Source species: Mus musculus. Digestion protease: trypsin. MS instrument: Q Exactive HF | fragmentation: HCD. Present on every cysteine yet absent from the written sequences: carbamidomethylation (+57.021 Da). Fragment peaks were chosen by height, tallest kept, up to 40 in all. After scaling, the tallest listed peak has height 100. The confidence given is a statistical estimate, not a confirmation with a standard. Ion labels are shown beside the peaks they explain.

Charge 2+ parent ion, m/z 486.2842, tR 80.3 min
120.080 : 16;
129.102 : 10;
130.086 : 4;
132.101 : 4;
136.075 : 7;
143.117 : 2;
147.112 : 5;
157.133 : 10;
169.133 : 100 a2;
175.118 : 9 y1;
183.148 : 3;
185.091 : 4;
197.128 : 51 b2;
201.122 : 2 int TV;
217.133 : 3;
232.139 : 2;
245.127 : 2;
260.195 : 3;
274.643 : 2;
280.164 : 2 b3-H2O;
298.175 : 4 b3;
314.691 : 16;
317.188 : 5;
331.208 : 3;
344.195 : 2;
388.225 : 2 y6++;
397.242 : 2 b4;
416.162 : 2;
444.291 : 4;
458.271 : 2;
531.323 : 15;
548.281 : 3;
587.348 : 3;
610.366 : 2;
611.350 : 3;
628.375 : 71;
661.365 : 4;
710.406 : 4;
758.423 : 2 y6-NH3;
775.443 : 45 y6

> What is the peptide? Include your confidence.
VPTVTWLR
Confidence: 0.85

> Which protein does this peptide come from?
Titin (Ttn, A2ASS6), residues 34378 to 34385.

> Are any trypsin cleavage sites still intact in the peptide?
Zero.